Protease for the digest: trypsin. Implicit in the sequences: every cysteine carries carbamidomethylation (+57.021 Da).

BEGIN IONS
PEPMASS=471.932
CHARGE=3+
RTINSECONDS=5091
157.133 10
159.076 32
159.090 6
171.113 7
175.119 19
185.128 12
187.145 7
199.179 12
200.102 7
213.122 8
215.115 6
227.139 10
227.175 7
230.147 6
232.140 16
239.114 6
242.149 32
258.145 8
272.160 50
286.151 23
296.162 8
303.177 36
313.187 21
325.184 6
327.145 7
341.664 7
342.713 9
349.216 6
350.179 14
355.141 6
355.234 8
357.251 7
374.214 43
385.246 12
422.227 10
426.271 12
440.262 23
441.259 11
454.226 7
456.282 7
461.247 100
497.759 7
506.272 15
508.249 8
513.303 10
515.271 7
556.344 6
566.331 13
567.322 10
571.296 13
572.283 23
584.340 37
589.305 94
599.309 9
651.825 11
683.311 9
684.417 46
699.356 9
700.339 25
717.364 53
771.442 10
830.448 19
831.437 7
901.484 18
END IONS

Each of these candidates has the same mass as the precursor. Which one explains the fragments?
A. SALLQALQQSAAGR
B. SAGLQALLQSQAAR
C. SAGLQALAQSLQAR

A, SALLQALQQSAAGR. Matched b and y ions: 15 for A, 2 for B and 3 for C.

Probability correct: 0.99
Fragment ions: 175.12 y1, 232.14 y2, 303.18 y3, 374.21 y4, 461.25 y5, 589.31 y6, 717.36 y7, 830.45 y8, 901.48 y9, 515.27 y10(2+), 159.08 b2, 272.16 b3, 385.25 b4, 513.30 b5, 584.34 b6, 215.12 y2-17, 286.15 y3-17, 571.30 y6-18, 572.28 y6-17, 699.36 y7-18, 700.34 y7-17, 350.18 y7-18(2+), 506.27 y10-18(2+), 566.33 b6-18, 357.25 a4, 556.34 a6, 157.13 internal-AL-28, 185.13 internal-AL, 199.18 internal-LL-28, 200.10 internal-QA, 227.18 internal-LL, 242.15 internal-LQ, 313.19 internal-LQA, 355.23 internal-LLQ, 426.27 internal-ALLQ